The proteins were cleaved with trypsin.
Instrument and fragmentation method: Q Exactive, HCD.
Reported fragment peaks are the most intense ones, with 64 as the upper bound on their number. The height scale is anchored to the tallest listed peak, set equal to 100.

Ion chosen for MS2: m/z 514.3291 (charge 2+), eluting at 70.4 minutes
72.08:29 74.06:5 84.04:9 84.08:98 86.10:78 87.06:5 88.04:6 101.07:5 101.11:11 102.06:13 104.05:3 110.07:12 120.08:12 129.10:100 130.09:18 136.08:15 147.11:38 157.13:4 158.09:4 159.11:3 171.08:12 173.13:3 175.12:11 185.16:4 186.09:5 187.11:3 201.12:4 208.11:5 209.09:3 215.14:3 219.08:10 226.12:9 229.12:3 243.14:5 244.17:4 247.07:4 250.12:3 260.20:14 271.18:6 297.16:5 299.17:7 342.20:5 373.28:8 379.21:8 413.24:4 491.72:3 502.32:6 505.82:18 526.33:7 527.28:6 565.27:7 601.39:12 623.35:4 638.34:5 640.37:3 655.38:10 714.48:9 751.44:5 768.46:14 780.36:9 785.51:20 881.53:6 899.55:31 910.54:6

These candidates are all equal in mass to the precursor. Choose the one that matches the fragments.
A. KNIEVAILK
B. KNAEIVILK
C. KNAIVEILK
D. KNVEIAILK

Candidate C.

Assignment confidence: near certain
Peaks accounted for:
y1: 147.11
y2: 260.20
y3: 373.28
y4: 502.32
y5: 601.39
y6: 714.48
y7: 785.51
y8: 899.55
b2: 243.14
b5: 526.33
b6: 655.38
b7: 768.46
y1-H2O: 129.10
y1-NH3: 130.09
b2-NH3: 226.12
b3-NH3: 297.16
b6-NH3: 638.34
b7-NH3: 751.44
a1: 101.11
precursor-NH3++: 505.82
internal-NA-CO: 158.09
internal-NA: 186.09
internal-VE-CO: 201.12
internal-VE: 229.12
internal-NAI: 299.17
internal-IVE: 342.20
internal-AIVE: 413.24
imm(V): 72.08
imm(E-H2O): 84.04
imm(K-NH3): 84.08
imm(L/I): 86.10
imm(N): 87.06
imm(E): 102.06